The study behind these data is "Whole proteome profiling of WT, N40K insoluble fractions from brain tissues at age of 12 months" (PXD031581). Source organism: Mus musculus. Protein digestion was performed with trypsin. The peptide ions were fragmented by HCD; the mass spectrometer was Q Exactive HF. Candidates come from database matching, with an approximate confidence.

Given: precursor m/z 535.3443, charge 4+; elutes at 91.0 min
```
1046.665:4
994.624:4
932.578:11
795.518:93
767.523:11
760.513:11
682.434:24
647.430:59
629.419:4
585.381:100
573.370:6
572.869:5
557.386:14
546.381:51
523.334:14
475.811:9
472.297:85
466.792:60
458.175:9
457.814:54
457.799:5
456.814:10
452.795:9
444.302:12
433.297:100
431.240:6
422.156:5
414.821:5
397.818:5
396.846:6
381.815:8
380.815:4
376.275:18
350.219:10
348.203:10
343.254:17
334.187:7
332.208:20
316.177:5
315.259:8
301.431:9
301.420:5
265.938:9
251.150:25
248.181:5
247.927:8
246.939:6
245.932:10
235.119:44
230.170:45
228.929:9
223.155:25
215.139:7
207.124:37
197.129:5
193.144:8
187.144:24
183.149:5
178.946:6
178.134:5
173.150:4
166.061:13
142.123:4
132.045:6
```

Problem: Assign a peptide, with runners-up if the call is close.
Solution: [TMT6plex]-IEIPIHIVPHITIGK[TMT6plex], 99%

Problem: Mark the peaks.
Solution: 376.28 (y1), 433.30 (y2), 546.38 (y3), 647.43 (y4), 760.51 (y5), 994.62 (y7), 343.25 (b1), 472.30 (b2), 585.38 (b3), 682.43 (b4), 795.52 (b5), 932.58 (b6), 466.79 (b6^2), 523.33 (b7^2), 572.87 (b8^2), 629.42 (y4-18), 315.26 (a1), 444.30 (a2), 557.39 (a3), 767.52 (a5), 187.14 (int(IT-28)), 197.13 (int(VP)), 207.12 (int(PH-28)), 215.14 (int(IT)), 223.16 (int(IH-28)), 235.12 (int(PH)), 251.15 (int(IH)), 334.19 (int(VPH)), 348.20 (int(PIH)), 350.22 (int(HIV)), 230.17 (cleaved tag), 573.37 (b8^2 M+1)

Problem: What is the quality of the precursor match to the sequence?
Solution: The calculated m/z equals 535.3421; accordingly, the error equals +4.1 ppm.

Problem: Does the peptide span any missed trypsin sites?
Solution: Missed cleavages: none.

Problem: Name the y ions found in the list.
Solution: y1, y2, y3, y4, y5 and y7.

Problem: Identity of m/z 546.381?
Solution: For m/z 546.381, the assignment is y3: the last 3 residues (IGK), charge 1+.